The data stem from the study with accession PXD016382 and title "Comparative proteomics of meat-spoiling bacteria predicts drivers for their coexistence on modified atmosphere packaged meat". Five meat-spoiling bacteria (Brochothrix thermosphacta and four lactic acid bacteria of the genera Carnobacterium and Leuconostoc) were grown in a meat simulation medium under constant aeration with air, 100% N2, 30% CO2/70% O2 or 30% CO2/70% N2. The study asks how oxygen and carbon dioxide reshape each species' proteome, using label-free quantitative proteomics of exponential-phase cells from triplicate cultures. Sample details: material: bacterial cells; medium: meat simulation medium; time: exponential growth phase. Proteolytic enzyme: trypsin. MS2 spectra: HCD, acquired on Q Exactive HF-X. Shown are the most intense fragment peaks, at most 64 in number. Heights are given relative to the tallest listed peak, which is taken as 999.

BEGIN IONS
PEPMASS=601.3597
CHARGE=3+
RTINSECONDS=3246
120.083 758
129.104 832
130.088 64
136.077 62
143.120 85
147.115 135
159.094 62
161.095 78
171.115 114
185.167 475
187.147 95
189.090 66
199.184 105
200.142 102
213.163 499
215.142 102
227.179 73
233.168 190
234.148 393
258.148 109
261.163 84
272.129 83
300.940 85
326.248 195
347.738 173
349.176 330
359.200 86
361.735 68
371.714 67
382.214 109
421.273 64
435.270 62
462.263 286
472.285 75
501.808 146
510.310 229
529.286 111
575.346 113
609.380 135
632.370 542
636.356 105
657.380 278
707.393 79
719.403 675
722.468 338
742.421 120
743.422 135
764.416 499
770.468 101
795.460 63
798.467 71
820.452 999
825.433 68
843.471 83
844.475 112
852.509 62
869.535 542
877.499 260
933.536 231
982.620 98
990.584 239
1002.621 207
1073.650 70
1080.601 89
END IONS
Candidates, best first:
1. VLKPNGLFITSGIIDSK | very high, 99%
Precursor mass error: +12.4 ppm
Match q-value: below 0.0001
Measured neutral mass: 1801.057 Da
Order not shown by the fragments: V1-L2, K3-G6
Labelled peaks: 147.115 is y1 +K | 234.148 is y2 +S | 349.176 is y3 +D | 462.263 is y4 +I | 575.346 is y5 +I | 632.370 is y6 +G | 719.403 is y7 +S | 820.452 is y8 +T | 933.536 is y9 +I | 1080.601 is y10 +F | 795.460 is y15 2+ | 213.163 is b2 +VL | 609.380 is b6 | 722.468 is b7 +L | 361.735 is b7 2+ | 869.535 is b8 +F | 435.270 is b8 2+ | 982.620 is b9 +I | 129.104 is y1-H2O | 130.088 is y1-NH3 | 852.509 is b8-NH3 | 185.167 is a2 | 143.120 is internal-GL-CO | 161.095 is internal-TS-CO | 171.115 is internal-GL | 187.147 is internal-IT-CO | 189.090 is internal-TS | 199.184 is internal-II-CO | 215.142 is internal-IT | 227.179 is internal-II | 233.168 is internal-LF-CO | 258.148 is internal-SGI | 261.163 is internal-LF | 359.200 is internal-ITSG | 382.214 is internal-PNGL | 529.286 is internal-PNGLF | 120.083 is immonium F
Looks chimeric with: IVILGAGYAGLR, charge 2, m/z 601.88; its peaks: 326.248 is b3 | 636.356 is y6 | 707.393 is y7 | 764.416 is y8 | 877.499 is y9 | 990.584 is y10